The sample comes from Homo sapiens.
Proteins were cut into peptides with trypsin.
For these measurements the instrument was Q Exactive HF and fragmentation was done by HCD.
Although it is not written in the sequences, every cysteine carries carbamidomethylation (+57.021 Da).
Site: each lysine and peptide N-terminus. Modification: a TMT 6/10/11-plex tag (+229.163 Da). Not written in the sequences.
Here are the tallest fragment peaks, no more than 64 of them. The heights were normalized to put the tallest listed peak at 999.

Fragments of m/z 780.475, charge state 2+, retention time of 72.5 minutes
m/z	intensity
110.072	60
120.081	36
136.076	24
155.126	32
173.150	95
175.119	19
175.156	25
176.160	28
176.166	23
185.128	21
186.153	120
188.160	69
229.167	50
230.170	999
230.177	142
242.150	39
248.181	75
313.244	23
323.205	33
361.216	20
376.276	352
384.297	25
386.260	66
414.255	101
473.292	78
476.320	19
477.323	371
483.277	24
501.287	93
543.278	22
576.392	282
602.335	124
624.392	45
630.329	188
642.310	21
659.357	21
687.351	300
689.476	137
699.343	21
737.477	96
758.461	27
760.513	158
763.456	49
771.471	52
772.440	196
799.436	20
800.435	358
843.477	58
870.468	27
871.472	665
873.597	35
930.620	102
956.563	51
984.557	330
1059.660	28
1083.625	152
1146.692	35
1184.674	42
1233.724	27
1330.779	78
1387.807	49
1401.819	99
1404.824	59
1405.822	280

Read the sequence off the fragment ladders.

The precursor, m/z 780.475 with charge state 2+, has neutral mass 1558.935 Da.

Stepping through the y ions from the C-terminus, beginning from water plus a proton (19.018):
y1 376.276: +357.258 = K(+229.16)
y2 477.323: +101.047 = T
y3 576.392: +99.069 = V
y4 689.476: +113.084 = L/I
y5 760.513: +71.037 = A
y6 873.597: +113.084 = L/I
y7 930.620: +57.023 = G
y8 1059.660: +129.040 = E
y9 1146.692: +87.032 = S
y10 1233.724: +87.032 = S
Last y ion to MH+: 326.22 = P with the terminal +229.16

b ions, from the N-terminus, starting at a proton (1.007):
b2 414.255: +413.248 = a gap that fits P + S, after taking off the terminal +229.16 (order open)
b3 501.287: +87.032 = S
b4 630.329: +129.042 = E
b5 687.351: +57.022 = G
b6 800.435: +113.084 = L/I
b7 871.472: +71.037 = A
b8 984.557: +113.085 = L/I
b9 1083.625: +99.068 = V
b10 1184.674: +101.049 = T
From the final b ion to the whole peptide (MH+ minus water): 357.26 = K(+229.16)

For the matched peptide, PSSEGLAIVTK, the calculated mass is 1558.934 Da. The ladders do not distinguish L from I.

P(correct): 99%
Fragment ions: y1 376.276, y2 477.323, y3 576.392, y4 689.476, y5 760.513, y6 873.597, y7 930.620, y8 1059.660, y9 1146.692, y10 1233.724, b2 414.255, b3 501.287, b4 630.329, b5 687.351, b6 800.435, b7 871.472, b8 984.557, b9 1083.625, b10 1184.674, b3-H2O 483.277, a2 386.260, a3 473.292, a4 602.335, a5 659.357, a6 772.440, a7 843.477, a8 956.563, precursor-H2O++ 771.471, int LA 185.128, int GLA 242.150, intact tag 230.170